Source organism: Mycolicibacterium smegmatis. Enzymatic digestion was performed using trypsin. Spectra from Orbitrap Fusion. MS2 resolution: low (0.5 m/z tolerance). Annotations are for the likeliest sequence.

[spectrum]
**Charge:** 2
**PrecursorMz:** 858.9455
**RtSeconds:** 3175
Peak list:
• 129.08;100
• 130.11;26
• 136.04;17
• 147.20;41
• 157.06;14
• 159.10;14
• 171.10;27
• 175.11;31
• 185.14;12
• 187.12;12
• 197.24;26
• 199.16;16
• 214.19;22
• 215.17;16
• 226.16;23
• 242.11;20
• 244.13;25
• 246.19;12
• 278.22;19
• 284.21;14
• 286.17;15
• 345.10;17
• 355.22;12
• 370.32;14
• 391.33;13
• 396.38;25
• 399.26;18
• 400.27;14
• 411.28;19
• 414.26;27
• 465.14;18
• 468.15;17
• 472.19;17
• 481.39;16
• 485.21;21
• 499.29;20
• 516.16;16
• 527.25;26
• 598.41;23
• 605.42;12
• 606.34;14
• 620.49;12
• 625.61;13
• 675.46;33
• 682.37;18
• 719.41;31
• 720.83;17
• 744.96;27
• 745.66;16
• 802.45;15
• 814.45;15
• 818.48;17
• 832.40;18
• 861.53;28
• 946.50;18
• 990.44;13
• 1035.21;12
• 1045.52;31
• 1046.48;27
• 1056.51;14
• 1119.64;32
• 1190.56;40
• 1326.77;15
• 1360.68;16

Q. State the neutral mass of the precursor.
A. Subtract 1.00728 from the m/z and multiply the result by 2: 1715.876 Da.

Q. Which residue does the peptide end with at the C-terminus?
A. Lysine, symbol K.

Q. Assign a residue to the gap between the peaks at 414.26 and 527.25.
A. The observed gap, 112.99, agrees with the residue mass of leucine or isoleucine (L/I), 113.08.

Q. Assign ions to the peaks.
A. 129.08 (y1-H2O); 147.20 (y1); 1190.56 (y11); 675.46 (y6); 1119.64 (y10); 861.53 (y8); 414.26 (b4); 744.96 (y14++); 527.25 (b5); 396.38 (b4-H2O); 598.41 (b6); 499.29 (a5); 278.22 (y2); 1360.68 (y13); 1326.77 (b13); 802.45 (y15++); 391.33 (y3); 990.44 (y9)

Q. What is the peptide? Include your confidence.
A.
1. IDKGLAEEADGVQLMK, 99%

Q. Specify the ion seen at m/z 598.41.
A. m/z 598.41 is identified as b6, representing the first 6 residues (IDKGLA), charge 1+.

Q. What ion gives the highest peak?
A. m/z 129.08 is labelled y1-H2O, which refers to the last residue (K), charge 1+ after loss of water.